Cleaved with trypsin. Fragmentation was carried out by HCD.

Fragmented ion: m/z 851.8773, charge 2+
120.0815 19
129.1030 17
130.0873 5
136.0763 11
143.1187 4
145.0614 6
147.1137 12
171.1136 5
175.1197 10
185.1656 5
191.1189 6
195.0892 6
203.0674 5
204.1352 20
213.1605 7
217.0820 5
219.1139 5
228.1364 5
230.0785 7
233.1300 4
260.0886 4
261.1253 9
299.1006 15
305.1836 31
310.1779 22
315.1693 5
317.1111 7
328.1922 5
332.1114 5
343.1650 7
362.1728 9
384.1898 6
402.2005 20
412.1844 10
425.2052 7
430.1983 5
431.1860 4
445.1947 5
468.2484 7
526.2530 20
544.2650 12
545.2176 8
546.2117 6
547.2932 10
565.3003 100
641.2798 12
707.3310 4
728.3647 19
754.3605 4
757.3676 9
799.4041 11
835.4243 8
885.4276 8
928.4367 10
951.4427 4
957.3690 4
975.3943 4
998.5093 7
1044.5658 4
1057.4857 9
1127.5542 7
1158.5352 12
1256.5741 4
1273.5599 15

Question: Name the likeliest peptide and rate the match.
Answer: SN(deam)GGLDTEEAYPYTGK
How sure: 0.98

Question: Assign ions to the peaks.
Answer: 129.1030 = y1-H2O | 130.0873 = y1-NH3 | 136.0763 = immonium Y | 143.1187 = GL-CO internal | 147.1137 = y1 | 171.1136 = GL internal | 203.0674 = b2 | 204.1352 = y2 | 217.0820 = DT internal | 228.1364 = GGL internal | 230.0785 = N(deam)GG internal | 233.1300 = YP-CO internal | 260.0886 = b3 | 261.1253 = YP internal | 299.1006 = b4-H2O | 305.1836 = y3 | 317.1111 = b4 | 343.1650 = N(deam)GGL internal | 362.1728 = PYT internal | 402.2005 = a5 | 412.1844 = b5-H2O | 430.1983 = b5 | 468.2484 = y4 | 545.2176 = b6 | 547.2932 = y5-H2O | 565.3003 = y5 | 728.3647 = y6 | 799.4041 = y7 | 928.4367 = y8 | 975.3943 = b10 | 1057.4857 = y9 | 1158.5352 = y10 | 1273.5599 = y11

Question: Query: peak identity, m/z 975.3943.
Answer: m/z: 975.3943 | Ion: b10 | Description: the first 10 residues (SNGGLDTEEA), charge 1+